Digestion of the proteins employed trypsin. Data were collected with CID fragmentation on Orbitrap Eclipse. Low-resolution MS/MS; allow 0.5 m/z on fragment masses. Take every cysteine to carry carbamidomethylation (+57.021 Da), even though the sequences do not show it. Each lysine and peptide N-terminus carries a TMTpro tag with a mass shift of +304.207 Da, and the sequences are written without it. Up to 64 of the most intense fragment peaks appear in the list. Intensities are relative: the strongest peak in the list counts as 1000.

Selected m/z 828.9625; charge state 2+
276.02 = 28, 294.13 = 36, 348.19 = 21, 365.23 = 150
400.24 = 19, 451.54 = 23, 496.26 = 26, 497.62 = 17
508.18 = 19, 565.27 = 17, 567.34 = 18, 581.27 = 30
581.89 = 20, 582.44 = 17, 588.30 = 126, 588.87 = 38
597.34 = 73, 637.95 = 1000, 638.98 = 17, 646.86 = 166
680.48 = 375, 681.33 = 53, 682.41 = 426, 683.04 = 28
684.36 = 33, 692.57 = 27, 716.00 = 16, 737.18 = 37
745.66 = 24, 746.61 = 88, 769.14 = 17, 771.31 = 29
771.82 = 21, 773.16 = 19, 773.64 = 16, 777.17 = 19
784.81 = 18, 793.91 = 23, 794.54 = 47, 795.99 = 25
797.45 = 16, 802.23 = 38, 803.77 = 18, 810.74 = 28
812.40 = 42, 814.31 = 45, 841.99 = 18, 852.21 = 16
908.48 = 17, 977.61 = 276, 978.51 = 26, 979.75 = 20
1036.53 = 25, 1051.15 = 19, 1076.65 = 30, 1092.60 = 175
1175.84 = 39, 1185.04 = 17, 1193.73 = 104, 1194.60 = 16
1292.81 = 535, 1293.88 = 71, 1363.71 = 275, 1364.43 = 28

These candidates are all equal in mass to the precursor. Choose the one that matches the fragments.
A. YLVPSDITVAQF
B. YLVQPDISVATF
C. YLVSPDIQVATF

A
Count of matched b and y ions: 13 for A, 4 for B and 7 for C.

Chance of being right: 99%
Annotated peaks: {"y2": 294.13, "y3": 365.23, "y9": 977.61, "y10": 1076.65, "b2": 581.27, "b3": 680.48, "b7": 1092.60, "b8": 1193.73, "b9": 1292.81, "b10": 1363.71, "y3-NH3": 348.19, "b8-H2O": 1175.84, "b3 isotope": 681.33, "y9 isotope": 978.51, "b8 isotope": 1194.60, "b9 isotope": 1293.88}